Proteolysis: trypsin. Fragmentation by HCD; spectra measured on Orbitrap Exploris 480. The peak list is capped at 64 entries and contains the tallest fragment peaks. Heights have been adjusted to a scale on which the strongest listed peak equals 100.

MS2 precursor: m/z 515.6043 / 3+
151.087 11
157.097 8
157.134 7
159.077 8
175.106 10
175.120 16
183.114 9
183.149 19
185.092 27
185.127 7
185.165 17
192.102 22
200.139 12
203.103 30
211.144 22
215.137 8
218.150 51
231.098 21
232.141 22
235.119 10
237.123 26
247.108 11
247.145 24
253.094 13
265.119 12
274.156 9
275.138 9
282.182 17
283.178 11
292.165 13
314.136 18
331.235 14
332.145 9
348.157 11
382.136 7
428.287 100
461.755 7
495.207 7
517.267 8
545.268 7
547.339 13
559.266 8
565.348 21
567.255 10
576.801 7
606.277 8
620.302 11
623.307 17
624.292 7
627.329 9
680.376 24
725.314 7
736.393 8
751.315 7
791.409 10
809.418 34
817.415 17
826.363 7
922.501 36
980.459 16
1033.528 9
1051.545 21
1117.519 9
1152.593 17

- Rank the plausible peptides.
  1) KYTTELEN[+0.9840]HPLAK | very strong

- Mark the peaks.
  [(157.134, "internal-LA-28"), (175.106, "internal-TT-28"), (183.149, "internal-PL-28"), (185.092, "internal-TT-18"), (185.127, "internal-LA"), (200.139, "y2-18"), (203.103, "internal-TT"), (211.144, "internal-PL"), (218.150, "y2"), (231.098, "internal-TE"), (235.119, "internal-HP"), (237.123, "internal-YT-28"), (247.108, "internal-YT-18"), (253.094, "internal-N[+0.9840]H"), (265.119, "internal-YT"), (274.156, "b2-18"), (275.138, "b2-17"), (282.182, "internal-PLA"), (283.178, "y5^2"), (292.165, "b2"), (314.136, "internal-TTE-18"), (331.235, "y3"), (332.145, "internal-TTE"), (382.136, "internal-EN[+0.9840]H"), (428.287, "y4"), (461.755, "y8^2"), (495.207, "internal-YTTE"), (517.267, "y9-18^2"), (559.266, "b9^2"), (565.348, "y5"), (576.801, "y10^2"), (606.277, "b5-17"), (623.307, "b5"), (627.329, "y11^2"), (680.376, "y6"), (736.393, "b6"), (791.409, "y7-18"), (809.418, "y7"), (922.501, "y8"), (980.459, "b8"), (1033.528, "y9-18"), (1051.545, "y9"), (1117.519, "b9"), (1152.593, "y10")]